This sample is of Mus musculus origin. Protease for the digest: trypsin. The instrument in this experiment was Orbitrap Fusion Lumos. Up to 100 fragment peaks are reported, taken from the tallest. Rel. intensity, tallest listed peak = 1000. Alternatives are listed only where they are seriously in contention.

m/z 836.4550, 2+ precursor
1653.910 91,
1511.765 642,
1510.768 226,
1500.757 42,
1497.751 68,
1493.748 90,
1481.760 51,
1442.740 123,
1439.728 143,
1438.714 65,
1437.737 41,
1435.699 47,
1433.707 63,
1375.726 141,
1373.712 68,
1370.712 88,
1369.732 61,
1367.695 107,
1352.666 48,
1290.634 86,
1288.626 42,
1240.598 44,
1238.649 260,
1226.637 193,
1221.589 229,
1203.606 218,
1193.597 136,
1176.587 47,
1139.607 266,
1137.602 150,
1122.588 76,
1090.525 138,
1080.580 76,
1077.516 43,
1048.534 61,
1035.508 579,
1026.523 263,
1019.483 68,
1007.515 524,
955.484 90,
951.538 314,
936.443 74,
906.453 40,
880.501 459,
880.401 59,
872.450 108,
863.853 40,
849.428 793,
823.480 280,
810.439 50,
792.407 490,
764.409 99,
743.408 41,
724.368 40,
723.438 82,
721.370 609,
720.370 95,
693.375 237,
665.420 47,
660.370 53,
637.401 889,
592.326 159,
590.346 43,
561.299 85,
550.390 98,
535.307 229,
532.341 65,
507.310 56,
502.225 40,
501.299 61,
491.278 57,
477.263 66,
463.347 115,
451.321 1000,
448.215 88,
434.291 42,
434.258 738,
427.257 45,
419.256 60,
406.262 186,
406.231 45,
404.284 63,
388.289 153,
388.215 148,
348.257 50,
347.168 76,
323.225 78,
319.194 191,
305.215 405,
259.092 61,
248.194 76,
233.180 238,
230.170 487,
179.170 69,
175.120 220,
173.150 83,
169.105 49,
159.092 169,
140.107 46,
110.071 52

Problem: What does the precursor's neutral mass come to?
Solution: From (m/z − 1.00728) × 2 we get 1670.895 Da.

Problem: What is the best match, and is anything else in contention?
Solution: (tmtpro)-ETGEAGWWK(tmtpro) (prob. 0.99)

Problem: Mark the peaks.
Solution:
m/z 159.092: imm. W
m/z 305.215: whole tag
m/z 406.262: a1+
m/z 434.258: b1+
m/z 434.291: y1-NH3+
m/z 451.321: y1+
m/z 507.310: a2+
m/z 535.307: b2+
m/z 592.326: b3+
m/z 637.401: y2+
m/z 693.375: a4+
m/z 721.370: b4+
m/z 764.409: a5+
m/z 792.407: b5+
m/z 823.480: y3+
m/z 849.428: b6+
m/z 880.501: y4+
m/z 951.538: y5+
m/z 1007.515: a7+
m/z 1035.508: b7+
m/z 1080.580: y6+
m/z 1137.602: y7+
m/z 1193.597: a8+
m/z 1221.589: b8+
m/z 1238.649: y8+

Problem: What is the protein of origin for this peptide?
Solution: CD2-associated protein (Cd2ap, Q9JLQ0), residues 302 to 310.

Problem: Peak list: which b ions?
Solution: b1, b2, b3, b4, b5, b6, b7 and b8.

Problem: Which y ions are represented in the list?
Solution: y1, y2, y3, y4, y5, y6, y7 and y8.

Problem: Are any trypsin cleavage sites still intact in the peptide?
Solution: Zero.